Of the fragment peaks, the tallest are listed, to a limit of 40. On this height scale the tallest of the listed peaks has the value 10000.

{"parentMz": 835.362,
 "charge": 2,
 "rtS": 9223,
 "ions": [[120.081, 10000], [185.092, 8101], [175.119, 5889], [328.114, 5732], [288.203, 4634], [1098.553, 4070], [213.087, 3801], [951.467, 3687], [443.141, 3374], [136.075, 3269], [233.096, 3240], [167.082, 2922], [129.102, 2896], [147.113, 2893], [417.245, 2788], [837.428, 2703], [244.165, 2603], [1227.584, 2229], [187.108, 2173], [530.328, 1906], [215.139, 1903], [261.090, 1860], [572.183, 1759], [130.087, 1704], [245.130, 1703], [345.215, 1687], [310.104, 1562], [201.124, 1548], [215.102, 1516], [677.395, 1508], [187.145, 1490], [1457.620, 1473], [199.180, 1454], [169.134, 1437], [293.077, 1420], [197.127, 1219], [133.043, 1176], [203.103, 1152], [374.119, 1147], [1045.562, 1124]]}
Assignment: DPDDEFNC[+57.0215]FLEIR
Posterior probability: 0.99
Competing matches: nothing close
Mods: carbamidomethylation on C8
Molecular formula: C72H104N18O26S
Backbone bonds with an ion: 11 of 12
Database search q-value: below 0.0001
Protein: Peptide chain release factor 1 (prfA, B4EVR7)
Protein positions: 104-116
Organism: Proteus mirabilis
Order taken from the database: D1-P2
Fragment assignments:
- imm F, 120.08
- a2, 185.09
- y1, 175.12
- b3, 328.11
- y2, 288.20
- b2, 213.09
- y7, 951.47
- b4, 443.14
- y3, 417.25
- y6, 837.43
- y9, 1227.58
- y4, 530.33
- b5, 572.18
- b3-H2O, 310.10
- y5, 677.40
- y11, 1457.62
- imm C(cam), 133.04

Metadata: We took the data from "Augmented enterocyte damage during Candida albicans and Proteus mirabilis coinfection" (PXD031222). The study's record names Candida albicans and Proteus mirabilis HI4320. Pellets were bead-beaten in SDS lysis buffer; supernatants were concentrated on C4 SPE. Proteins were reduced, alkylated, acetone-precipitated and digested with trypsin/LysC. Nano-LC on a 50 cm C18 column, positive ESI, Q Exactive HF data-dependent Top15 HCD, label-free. The sample: strain: HI4320; medium: KBM cell culture medium; treatment: none (unconditioned medium); time: 5 h. Peptides were generated by digestion with trypsin. MS instrument: Q Exactive HF.